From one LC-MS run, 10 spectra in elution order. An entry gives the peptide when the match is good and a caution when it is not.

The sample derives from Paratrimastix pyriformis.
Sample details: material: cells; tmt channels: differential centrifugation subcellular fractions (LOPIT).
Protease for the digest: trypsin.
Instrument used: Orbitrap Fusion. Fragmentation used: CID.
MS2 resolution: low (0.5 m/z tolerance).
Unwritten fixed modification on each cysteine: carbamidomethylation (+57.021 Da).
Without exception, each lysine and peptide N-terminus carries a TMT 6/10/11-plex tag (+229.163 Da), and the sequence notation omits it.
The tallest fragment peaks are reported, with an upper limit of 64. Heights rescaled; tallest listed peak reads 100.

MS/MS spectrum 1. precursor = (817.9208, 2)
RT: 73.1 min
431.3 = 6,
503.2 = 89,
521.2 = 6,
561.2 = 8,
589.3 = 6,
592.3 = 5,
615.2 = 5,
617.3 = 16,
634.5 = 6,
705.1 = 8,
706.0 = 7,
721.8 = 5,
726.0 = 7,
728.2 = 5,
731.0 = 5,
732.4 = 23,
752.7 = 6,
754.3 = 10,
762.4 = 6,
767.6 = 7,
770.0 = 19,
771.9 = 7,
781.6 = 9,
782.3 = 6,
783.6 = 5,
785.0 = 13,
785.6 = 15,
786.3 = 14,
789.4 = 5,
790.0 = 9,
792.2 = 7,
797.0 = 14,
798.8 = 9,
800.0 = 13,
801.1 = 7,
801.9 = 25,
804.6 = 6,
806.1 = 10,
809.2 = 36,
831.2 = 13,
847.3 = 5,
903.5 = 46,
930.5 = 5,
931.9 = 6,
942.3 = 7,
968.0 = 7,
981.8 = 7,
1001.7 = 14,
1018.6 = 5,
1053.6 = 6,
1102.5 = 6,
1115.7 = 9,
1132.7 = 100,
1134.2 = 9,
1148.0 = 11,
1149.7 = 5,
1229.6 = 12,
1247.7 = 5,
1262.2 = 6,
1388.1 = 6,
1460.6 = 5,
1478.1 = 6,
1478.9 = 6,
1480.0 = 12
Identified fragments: 503.2 b3, 589.3 a4, 617.3 b4, 634.5 y5, 732.4 b5, 804.6 y7, 809.2 precursor-18(2+), 831.2 b6, 903.5 y8, 930.5 b7, 1001.7 b8, 1018.6 y9, 1115.7 y10-17, 1132.7 y10, 1229.6 y11-18, 1247.7 y11, 1460.6 b12
Rank 1: ASN(deam)NDVVAPYAQR
Match probability: 0.98
Could also be: none
Precursor error: +0.5 ppm | Share of listed intensity explained: 51% | Backbone bonds with an ion: 8 of 12 | From protein: Glutamate dehydrogenase (PAPYR_7442, A0ABQ8UCY7)

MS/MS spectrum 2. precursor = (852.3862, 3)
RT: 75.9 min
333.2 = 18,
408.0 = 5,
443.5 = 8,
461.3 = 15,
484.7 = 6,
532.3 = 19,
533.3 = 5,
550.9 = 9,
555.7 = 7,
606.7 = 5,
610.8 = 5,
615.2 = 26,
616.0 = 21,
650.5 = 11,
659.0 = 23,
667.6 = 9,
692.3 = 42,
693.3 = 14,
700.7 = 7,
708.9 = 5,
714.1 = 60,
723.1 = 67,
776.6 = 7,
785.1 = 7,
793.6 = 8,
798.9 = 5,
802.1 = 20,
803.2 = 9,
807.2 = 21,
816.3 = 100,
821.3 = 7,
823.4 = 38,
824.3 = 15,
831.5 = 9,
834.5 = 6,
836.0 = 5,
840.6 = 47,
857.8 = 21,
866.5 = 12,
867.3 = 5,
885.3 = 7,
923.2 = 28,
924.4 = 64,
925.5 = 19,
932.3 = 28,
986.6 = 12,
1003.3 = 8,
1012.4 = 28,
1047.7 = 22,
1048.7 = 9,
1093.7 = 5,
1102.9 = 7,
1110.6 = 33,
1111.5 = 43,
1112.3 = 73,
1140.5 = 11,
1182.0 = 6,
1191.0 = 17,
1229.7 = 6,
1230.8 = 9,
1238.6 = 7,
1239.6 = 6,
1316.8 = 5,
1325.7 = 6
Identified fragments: 333.2 y3, 443.5 b6(2+), 461.3 y4, 532.3 y5, 533.3 y5 M+1, 550.9 b8(2+), 555.7 y9(2+), 610.8 y10-18(2+), 615.2 b9(2+), 659.0 b10(2+), 692.3 y6, 693.3 y6 M+1, 714.1 b11-18(2+), 723.1 b11(2+), 785.1 y13(2+), 816.3 b12(2+), 823.4 y7, 824.3 y7 M+1, 866.5 b13(2+), 885.3 b6, 924.4 y8, 925.5 y8 M+1, 932.3 b14(2+), 986.6 b7, 1012.4 b15(2+), 1047.7 b16(2+), 1110.6 y9, 1111.5 b17(2+), 1140.5 b18(2+), 1229.7 b9, 1238.6 y10, 1239.6 y10 M+1, 1325.7 y11
Rank 1: HGFENATNESQWTMCAQGTR via the M+1 peak
Match probability: 0.95
Could also be: none
Share of listed intensity explained: 66% | Backbone bonds with an ion: 13 of 19 | From protein: Uncharacterized protein (PAPYR_9220, A0ABQ8U8U3)

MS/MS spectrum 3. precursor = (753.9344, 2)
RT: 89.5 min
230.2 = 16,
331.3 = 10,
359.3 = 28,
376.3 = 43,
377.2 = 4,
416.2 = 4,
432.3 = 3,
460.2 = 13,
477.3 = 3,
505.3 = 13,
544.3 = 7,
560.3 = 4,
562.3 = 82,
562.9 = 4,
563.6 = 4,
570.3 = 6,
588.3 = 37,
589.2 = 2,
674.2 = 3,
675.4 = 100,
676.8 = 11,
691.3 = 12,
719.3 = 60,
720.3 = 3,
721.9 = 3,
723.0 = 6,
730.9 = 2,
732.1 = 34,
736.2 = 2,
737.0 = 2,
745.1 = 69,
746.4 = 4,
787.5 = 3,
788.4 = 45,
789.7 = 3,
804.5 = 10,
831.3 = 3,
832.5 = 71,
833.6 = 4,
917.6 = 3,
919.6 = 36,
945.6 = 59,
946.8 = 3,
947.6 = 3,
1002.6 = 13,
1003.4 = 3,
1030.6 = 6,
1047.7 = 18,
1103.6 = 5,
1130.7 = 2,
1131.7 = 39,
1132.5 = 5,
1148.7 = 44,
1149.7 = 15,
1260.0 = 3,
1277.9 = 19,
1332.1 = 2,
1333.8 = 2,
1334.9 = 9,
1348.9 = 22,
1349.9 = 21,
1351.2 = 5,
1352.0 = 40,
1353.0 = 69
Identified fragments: 331.3 a1, 359.3 b1, 376.3 y1, 377.2 y1 M+1, 432.3 a2, 460.2 b2, 505.3 y2, 544.3 y3-18, 560.3 a3, 562.3 y3, 570.3 b3-18, 588.3 b3, 589.2 b3 M+1, 675.4 y4, 691.3 a4, 719.3 b4, 720.3 b4 M+1, 745.1 precursor-18(2+), 788.4 y5, 804.5 a5, 832.5 b5, 833.6 b5 M+1, 917.6 a6, 919.6 y6, 945.6 b6, 1002.6 b7, 1003.4 b7 M+1, 1030.6 y7-17, 1047.7 y7, 1103.6 a8, 1130.7 y8-18, 1131.7 b8, 1132.5 b8 M+1, 1148.7 y8, 1149.7 y8 M+1
Rank 1: ETQMILGQ(deam)K
Match probability: 0.99
Could also be: none
Precursor error: +0.9 ppm | Share of listed intensity explained: 74% | Backbone bonds with an ion: 8 of 8 | From protein: 40S ribosomal protein S4 (PAPYR_1724, A0ABQ8UVP0)

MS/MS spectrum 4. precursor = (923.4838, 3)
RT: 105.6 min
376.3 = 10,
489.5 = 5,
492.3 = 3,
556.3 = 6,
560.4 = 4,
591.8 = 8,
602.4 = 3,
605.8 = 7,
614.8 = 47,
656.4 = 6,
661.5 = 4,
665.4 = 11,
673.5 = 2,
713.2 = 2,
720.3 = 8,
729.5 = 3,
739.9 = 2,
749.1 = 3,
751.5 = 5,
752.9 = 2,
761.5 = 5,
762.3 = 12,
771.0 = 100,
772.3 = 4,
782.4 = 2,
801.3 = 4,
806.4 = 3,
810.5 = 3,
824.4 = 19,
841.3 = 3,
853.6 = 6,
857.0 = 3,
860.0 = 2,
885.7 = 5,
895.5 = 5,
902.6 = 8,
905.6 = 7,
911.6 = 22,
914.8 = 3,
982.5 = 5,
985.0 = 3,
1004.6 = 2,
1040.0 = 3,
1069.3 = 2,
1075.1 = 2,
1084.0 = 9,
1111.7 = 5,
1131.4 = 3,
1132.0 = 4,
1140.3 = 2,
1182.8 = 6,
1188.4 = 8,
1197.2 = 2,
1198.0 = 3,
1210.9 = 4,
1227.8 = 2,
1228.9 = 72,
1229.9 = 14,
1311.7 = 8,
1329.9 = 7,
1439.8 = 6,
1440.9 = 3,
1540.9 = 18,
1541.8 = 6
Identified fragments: 376.3 y1, 489.5 y2, 614.8 y9(2+) or b4, 665.4 y10(2+), 673.5 y4, 720.3 b12(2+), 729.5 y11(2+), 762.3 b13-18(2+), 771.0 b13(2+), 853.6 b7, 902.6 y6, 982.5 b8, 1084.0 b19(2+), 1111.7 b9, 1182.8 b10, 1197.2 b21(2+), 1210.9 y9-18, 1228.9 y9, 1229.9 y9 M+1, 1311.7 b11, 1329.9 y10, 1439.8 b12, 1540.9 b13, 1541.8 b13 M+1
Rank 1: APTDPAAEEAEQTPNN(deam)TQALLK
Match probability: 0.55
Could also be: APTDPAAEEAEQTPN(deam)NTQALLK [0.40]
The site of the modification is ambiguous.
From protein: E3 ubiquitin-protein ligase HERC2 (PAPYR_6903, A0ABQ8UH86)

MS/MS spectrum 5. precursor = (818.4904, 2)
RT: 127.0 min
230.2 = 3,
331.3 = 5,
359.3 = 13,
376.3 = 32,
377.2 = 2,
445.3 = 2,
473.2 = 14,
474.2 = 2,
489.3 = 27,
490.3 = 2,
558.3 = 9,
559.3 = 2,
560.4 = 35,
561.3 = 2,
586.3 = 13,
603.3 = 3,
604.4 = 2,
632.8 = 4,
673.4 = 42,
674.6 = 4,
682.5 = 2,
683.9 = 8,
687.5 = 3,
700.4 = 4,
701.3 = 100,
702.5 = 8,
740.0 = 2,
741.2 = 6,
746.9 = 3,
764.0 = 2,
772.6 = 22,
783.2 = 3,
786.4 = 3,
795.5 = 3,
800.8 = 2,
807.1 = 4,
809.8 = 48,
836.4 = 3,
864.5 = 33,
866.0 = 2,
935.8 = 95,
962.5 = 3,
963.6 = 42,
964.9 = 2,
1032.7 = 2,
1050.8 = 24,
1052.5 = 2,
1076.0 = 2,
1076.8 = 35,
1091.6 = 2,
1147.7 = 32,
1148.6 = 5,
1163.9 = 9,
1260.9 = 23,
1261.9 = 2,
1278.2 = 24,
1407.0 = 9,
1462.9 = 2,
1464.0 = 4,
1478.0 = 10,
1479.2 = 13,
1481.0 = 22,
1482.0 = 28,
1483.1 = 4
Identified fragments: 331.3 a1, 359.3 b1, 376.3 y1, 377.2 y1 M+1, 445.3 a2, 473.2 b2, 474.2 b2 M+1, 489.3 y2, 490.3 y2 M+1, 558.3 a3, 560.4 y3, 561.3 y3 M+1, 586.3 b3, 673.4 y4, 674.6 y4 M+1, 701.3 b4, 702.5 b4 M+1, 772.6 y5, 809.8 precursor-18(2+), 864.5 b5, 935.8 y6, 963.6 b6, 1032.7 y7-18, 1050.8 y7, 1076.8 b7, 1147.7 b8, 1148.6 b8 M+1, 1163.9 y8, 1260.9 b9 or y9-17
Rank 1: Q(deam)NLDYVLALK
Match probability: 0.95
Could also be: none
Precursor error: +0.8 ppm | Share of listed intensity explained: 78% | Backbone bonds with an ion: 9 of 9 | From protein: 40S ribosomal protein S9-2 (PAPYR_5108, A0ABQ8UIJ8)

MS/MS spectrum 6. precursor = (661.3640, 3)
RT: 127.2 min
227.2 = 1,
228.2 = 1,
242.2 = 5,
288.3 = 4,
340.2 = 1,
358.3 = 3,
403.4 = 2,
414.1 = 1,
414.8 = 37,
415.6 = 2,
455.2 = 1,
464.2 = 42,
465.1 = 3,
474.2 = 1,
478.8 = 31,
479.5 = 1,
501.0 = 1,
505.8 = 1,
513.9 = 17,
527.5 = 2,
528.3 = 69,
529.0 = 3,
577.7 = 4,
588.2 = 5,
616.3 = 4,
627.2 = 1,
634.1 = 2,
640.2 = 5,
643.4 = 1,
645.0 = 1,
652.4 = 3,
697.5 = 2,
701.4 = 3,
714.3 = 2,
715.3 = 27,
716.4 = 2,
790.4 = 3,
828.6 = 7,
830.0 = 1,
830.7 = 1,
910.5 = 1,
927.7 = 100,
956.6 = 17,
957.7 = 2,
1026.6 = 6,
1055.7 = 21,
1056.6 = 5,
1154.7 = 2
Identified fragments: 288.3 y2, 358.3 b5(2+), 414.8 b6(2+), 464.2 y8(2+), 478.8 b7(2+), 513.9 y9(2+), 528.3 b8(2+), 577.7 y10(2+), 588.2 y5, 616.3 b4, 701.4 y6, 715.3 b5, 716.4 b5 M+1, 790.4 b13(2+), 828.6 b6, 927.7 y8, 956.6 b7, 957.7 b7 M+1, 1026.6 y9, 1055.7 b8, 1056.6 b8 M+1, 1154.7 y10
Rank 1: AAQ(deam)DVLQVPELNADLR
Match probability: 0.95
Could also be: none
Precursor error: +0.9 ppm | Share of listed intensity explained: 90% | Backbone bonds with an ion: 9 of 15 | From protein: Pyruvate:ferredoxin oxidoreductase (PAPYR_12211, A0ABQ8U3W5)

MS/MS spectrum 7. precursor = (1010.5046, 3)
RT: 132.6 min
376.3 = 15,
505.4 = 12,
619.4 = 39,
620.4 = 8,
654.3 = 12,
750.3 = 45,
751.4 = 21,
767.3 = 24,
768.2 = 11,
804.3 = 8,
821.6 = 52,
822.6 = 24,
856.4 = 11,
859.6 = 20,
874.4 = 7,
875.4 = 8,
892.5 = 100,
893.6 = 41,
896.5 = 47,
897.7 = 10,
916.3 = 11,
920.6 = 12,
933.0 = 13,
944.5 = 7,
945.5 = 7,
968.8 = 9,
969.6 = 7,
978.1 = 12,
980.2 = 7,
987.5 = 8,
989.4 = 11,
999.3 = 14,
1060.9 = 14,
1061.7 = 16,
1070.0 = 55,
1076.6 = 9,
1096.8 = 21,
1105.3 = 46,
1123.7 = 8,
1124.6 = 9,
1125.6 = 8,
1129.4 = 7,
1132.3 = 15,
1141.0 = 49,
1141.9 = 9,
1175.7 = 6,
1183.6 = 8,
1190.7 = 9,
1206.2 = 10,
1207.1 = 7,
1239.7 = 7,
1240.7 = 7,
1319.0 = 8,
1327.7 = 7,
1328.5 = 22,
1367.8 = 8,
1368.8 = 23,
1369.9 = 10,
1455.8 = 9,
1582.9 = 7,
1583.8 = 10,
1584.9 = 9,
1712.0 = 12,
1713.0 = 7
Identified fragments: 376.3 y1, 505.4 y2, 619.4 y3, 620.4 y3 M+1, 654.3 b4, 750.3 y4, 751.4 y4 M+1, 767.3 b5, 768.2 b5 M+1, 821.6 y5, 822.6 y5 M+1, 856.4 b13(2+), 874.4 y6-18, 875.4 y6-17, 892.5 y6, 893.6 y6 M+1, 896.5 b6, 897.7 b6 M+1, 920.6 b14(2+), 944.5 y15-18(2+), 987.5 y7-18, 1070.0 b17(2+), 1076.6 y8, 1105.3 b18(2+), 1124.6 b8, 1125.6 b8 M+1, 1132.3 y18(2+), 1141.0 b19(2+), 1190.7 y9, 1206.2 b20(2+), 1239.7 b9, 1327.7 b22(2+), 1368.8 b10, 1369.9 b10 M+1, 1455.8 b11, 1583.8 b12, 1584.9 b12 M+1, 1712.0 b13, 1713.0 b13 M+1
Rank 1: GYGFIELN(deam)DESQQQNAIAAMNEK
Match probability: 0.90
Could also be: none
Precursor error: +2.2 ppm | Share of listed intensity explained: 75% | Backbone bonds with an ion: 17 of 22 | From protein: Glycine-rich RNA binding protein (PAPYR_9071, A0ABQ8U990)

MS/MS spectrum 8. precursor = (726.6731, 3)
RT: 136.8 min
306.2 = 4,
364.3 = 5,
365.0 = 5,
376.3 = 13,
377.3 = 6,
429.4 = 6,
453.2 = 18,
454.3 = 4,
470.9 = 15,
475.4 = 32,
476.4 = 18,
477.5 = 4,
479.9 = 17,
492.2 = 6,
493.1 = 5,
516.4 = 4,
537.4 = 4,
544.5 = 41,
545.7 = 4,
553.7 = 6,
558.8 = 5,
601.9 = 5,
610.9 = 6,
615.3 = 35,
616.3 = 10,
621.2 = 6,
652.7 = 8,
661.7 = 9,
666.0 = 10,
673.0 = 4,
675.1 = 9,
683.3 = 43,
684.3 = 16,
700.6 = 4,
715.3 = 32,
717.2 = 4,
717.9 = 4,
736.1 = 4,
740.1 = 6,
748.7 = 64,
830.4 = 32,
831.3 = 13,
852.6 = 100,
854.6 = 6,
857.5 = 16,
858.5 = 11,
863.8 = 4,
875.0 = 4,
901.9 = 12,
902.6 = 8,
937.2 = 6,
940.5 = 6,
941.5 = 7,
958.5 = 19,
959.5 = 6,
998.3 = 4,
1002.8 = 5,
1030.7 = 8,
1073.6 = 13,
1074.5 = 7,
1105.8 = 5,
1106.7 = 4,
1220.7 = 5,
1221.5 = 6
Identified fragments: 306.2 y2, 453.2 y3, 454.3 y3 M+1, 479.9 y7(2+) or b7(2+), 537.4 y8(2+), 544.5 b8-18(2+) or b3, 615.3 b4, 616.3 b4 M+1, 652.7 y10-17(2+) or y10-18(2+), 661.7 y10(2+), 666.0 b10-18(2+), 675.1 b10(2+), 683.3 y5, 684.3 y5 M+1, 748.7 b11(2+), 830.4 y6, 831.3 y6 M+1, 857.5 b6, 858.5 b6 M+1, 958.5 b7 or y7, 1073.6 y8, 1074.5 y8 M+1, 1220.7 b9
Rank 1: DQAAIETFDQFN(deam)DFMR
Match probability: 0.90
Could also be: none
Precursor error: +1.7 ppm | Share of listed intensity explained: 50% | Backbone bonds with an ion: 8 of 15 | From protein: Phospholipase B-like (PAPYR_2975, A0ABQ8UNI6)

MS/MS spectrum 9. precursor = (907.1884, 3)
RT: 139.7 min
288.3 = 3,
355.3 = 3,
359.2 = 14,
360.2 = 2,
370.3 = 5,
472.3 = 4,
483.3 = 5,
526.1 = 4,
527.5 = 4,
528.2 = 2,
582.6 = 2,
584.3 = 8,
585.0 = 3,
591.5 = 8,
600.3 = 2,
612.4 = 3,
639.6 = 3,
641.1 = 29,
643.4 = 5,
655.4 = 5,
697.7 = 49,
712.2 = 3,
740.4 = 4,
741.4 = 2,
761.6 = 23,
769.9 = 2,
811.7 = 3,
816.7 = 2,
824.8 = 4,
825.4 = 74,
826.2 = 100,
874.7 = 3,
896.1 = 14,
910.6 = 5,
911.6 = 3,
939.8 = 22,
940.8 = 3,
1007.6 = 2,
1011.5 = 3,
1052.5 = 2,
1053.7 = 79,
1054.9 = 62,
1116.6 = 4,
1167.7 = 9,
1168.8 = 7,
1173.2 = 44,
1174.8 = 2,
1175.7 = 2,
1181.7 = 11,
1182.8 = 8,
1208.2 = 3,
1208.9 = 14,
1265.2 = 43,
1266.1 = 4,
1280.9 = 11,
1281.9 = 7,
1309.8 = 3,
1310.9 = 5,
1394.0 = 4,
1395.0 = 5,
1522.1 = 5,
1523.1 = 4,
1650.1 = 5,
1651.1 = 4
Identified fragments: 288.3 y2, 359.2 y3, 360.2 y3 M+1, 472.3 y4, 584.3 b10(2+), 600.3 y5, 641.1 b11(2+), 643.4 b4, 697.7 b12(2+), 740.4 b5, 741.4 b5 M+1, 761.6 b13(2+), 811.7 b6, 816.7 b14-18(2+), 825.4 b14(2+), 910.6 b7, 911.6 b7 M+1, 1011.5 b8, 1052.5 y9-18, 1053.7 y9-17, 1167.7 b10, 1168.8 b10 M+1, 1280.9 b11, 1281.9 b11 M+1, 1394.0 b12, 1522.1 b13, 1523.1 b13 M+1, 1650.1 b14, 1651.1 b14 M+1
Rank 1: LNADPAVTGVILQQPM(ox)PQ(deam)QIAIR
Match probability: 0.55
Could also be: LNADPAVTGVILQQPM(ox)PQQIAIR via the M+1 peak [0.25]; LNADPAVTGVILQQPM(ox)PQQ(deam)IAIR [0.05]; none of these [0.15]
Deamidation and a 13C precursor both add about 1 Da.
From protein: Bifunctional protein FolD (PAPYR_2026, A0ABQ8UQM9)

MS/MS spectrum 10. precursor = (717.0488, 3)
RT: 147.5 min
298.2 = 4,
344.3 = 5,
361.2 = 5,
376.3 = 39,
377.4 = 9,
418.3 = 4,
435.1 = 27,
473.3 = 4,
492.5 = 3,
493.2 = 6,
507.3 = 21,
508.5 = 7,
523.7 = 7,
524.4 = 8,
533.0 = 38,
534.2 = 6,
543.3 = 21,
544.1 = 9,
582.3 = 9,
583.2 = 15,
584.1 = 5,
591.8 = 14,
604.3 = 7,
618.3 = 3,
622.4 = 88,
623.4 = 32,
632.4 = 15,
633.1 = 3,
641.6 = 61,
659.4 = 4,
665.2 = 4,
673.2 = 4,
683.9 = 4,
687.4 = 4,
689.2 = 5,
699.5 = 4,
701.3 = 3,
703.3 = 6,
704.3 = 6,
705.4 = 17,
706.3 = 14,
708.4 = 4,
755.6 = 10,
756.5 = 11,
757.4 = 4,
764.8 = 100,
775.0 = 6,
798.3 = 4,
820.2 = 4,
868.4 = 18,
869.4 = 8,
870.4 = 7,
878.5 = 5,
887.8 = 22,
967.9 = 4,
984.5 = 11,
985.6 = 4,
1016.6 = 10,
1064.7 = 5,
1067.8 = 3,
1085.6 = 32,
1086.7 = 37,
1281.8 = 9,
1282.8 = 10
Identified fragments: 361.2 y4(2+), 376.3 y1, 377.4 y1 M+1, 435.1 y5(2+) or b5(2+), 507.3 y2, 508.5 y2 M+1, 533.0 y7(2+), 543.3 b7(2+), 591.8 b8(2+), 622.4 y3, 623.4 y3 M+1, 641.6 b9(2+), 755.6 b11-18(2+), 756.5 b4, 757.4 b4 M+1, 764.8 b11(2+), 868.4 y5, 887.8 b13(2+), 984.5 b6, 985.6 b6 M+1, 1064.7 y7, 1085.6 b7, 1281.8 b9
Rank 1: YSEFLDTPVFVN(deam)MK
Match probability: 0.98
Could also be: none
Precursor error: +1.3 ppm | Share of listed intensity explained: 67% | Backbone bonds with an ion: 9 of 13 | From protein: Endoplasmin (PAPYR_2601, A0ABQ8UPP2)